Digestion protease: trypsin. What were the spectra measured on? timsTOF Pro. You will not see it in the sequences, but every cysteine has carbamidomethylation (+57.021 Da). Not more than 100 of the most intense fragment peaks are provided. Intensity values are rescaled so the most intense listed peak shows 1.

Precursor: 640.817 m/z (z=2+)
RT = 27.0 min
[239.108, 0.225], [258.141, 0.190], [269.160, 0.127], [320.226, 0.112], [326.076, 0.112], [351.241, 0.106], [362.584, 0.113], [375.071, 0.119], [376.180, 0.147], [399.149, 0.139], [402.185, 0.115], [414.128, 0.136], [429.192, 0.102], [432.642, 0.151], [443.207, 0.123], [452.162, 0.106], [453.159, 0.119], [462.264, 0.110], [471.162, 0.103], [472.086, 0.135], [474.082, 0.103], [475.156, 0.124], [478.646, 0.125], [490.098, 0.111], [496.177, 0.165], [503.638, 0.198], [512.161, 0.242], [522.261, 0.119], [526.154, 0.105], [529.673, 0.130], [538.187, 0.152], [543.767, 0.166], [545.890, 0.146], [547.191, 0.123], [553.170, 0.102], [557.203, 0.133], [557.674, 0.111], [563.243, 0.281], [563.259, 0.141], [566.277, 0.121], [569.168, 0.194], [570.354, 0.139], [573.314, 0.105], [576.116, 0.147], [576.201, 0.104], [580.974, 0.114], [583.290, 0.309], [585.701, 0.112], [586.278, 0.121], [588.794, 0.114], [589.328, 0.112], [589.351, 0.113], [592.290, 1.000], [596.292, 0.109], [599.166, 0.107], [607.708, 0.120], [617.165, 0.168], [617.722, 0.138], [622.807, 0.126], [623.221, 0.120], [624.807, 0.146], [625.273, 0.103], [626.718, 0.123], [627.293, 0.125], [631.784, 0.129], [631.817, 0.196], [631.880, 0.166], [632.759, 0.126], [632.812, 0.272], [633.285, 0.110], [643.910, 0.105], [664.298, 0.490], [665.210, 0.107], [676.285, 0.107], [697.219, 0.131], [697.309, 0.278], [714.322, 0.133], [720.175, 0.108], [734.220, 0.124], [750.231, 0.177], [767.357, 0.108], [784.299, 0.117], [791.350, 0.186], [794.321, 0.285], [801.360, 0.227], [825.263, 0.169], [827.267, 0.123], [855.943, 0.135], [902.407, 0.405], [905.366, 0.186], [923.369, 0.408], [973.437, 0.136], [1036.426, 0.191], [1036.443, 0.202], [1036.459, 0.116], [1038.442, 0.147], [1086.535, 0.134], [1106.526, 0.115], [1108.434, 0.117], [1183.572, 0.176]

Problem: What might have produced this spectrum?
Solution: PPLATHTICDR
Reliability: secure

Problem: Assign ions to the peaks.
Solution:
| m/z | ion |
|---|---|
| 462.264 | b5-H2O+ |
| 543.767 | y9++ |
| 563.259 | y4+ |
| 583.290 | y10-H2O++ |
| 592.290 | y10++ |
| 631.817 | prec-H2O++ |
| 664.298 | y5+ |
| 801.360 | y6+ |
| 902.407 | y7+ |
| 973.437 | y8+ |
| 1086.535 | y9+ |
| 1106.526 | b10+ |
| 1183.572 | y10+ |

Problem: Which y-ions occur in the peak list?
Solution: y4, y5, y6, y7, y8, y9 and y10.